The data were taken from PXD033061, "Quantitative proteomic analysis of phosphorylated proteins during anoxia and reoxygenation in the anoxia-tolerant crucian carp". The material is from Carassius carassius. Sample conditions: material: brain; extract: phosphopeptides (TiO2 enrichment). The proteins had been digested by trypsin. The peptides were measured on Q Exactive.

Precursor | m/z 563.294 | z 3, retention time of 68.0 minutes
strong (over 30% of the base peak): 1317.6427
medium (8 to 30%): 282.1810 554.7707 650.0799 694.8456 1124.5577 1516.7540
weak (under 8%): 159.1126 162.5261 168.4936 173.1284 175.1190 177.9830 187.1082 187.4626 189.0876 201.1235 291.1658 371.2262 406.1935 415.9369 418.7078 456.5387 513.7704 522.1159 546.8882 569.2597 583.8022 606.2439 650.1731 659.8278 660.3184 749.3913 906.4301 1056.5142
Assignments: y3 +GSK (291.1658), y4 +N[Deamidated] (406.1935), y5 +Y (569.2597), y8 +SHI (906.4301), y12 (1317.6427), y13++ +A (694.8456), b2 +LS (201.1235), b4 +VA (371.2262), b3-H2O (282.1810), a2 (173.1284), internal-SV-CO (159.1126), internal-SV (187.1082)
Top candidate: LSVAPSNISHIYN[Deamidated]GSK
ID confidence: 80%
Not ruled out: LSVAPSNLSHIYN[Deamidated]GSK [5%]
I/L variants: identical fragment masses.
Measured neutral mass: 1686.860 Da